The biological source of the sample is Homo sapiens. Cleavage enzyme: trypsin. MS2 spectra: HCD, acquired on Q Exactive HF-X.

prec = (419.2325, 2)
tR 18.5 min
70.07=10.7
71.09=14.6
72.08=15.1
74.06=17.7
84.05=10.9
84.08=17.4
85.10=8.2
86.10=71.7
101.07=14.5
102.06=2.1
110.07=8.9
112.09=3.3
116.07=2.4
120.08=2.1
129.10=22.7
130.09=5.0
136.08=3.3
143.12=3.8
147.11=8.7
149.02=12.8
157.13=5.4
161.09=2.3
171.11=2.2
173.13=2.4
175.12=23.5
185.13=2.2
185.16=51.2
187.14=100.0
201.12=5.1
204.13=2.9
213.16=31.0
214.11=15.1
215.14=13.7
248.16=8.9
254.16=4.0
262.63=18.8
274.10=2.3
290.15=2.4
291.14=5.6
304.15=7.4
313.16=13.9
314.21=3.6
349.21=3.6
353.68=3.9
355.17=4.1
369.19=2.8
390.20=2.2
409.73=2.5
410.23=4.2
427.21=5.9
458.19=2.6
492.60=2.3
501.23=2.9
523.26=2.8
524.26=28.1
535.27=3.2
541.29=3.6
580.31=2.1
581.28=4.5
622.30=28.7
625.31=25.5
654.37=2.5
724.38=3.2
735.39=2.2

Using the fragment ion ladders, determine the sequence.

For precursor m/z 419.2325 and charge 2+: neutral mass 836.450 Da.

y series from the C-terminal end, starting value H2O + H+ (19.018):
y1 175.12: +156.10 = R
y2 290.15: +115.03 = D
y3 427.21: +137.06 = H
y4 524.26: +97.05 = P
y5 625.31: +101.05 = T
y6 724.38: +99.07 = V
From: last y ion; to: whole peptide (MH+); difference: 113.08 = L/I

Take a proton (1.007) as the start and read the b series from the N-terminus:
b2 213.16: +212.15 = a mass that would fit L/I + V
b3 314.21: +101.05 = T

LVTPHDR matches; calculated mass 836.450 Da. These steps cannot tell L from I.

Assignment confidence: very strong
Matched peaks:
Imm-L/I 86.10
a2 185.16
b2 213.16
y4 524.26
y5 625.31
y1 175.12
y4(2+) 262.63
Imm-T 74.06
Imm-V 72.08
y5(2+) 313.16
Imm-P 70.07
Imm-H 110.07
y5-18(2+) 304.15
y3 427.21
internal VT 201.12
y6-18(2+) 353.68
b3 314.21
Imm-R-17 112.09
y6 724.38
y2 290.15
internal VT-28 173.13
Further peaks fit a co-eluting peptide: TLSDATTK, charge 2, m/z 418.72; its peaks: y1 147.11, b2 215.14, y2 248.16, y3 349.21, y5 535.27, y6 622.30, y7 735.39